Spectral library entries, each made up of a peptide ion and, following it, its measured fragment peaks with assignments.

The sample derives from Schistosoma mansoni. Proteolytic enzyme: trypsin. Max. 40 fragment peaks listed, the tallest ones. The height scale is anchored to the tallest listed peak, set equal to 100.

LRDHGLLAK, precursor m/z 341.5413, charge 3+
72.081	54	?
84.045	4	?
84.081	64	imm K-NH3
86.097	100	imm L/I
110.071	48	imm H
120.081	9	?
129.102	42	y1-H2O
130.086	25	y1-NH3
136.075	11	?
143.118	6	?
147.113	20	y1
175.119	9	?
187.144	5	?
201.123	4	y2-NH3
218.150	12	y2
229.008	6	?
232.140	4	?
238.639	4	?
253.166	3	b2-NH3
284.196	3	internal GLL
294.155	3	?
298.096	3	?
315.176	4	?
331.235	4	y3
345.224	3	?
385.218	5	b3
385.689	17	?
473.282	5	?
494.284	56	a4
504.266	5	b4-H2O
506.283	3	?
522.283	21	b4
551.307	26	a5
561.288	5	b5-H2O
579.299	68	b5
633.311	20	?
664.389	40	a6
692.385	25	b6
770.368	6	?
777.469	3	?
Reliability: almost certain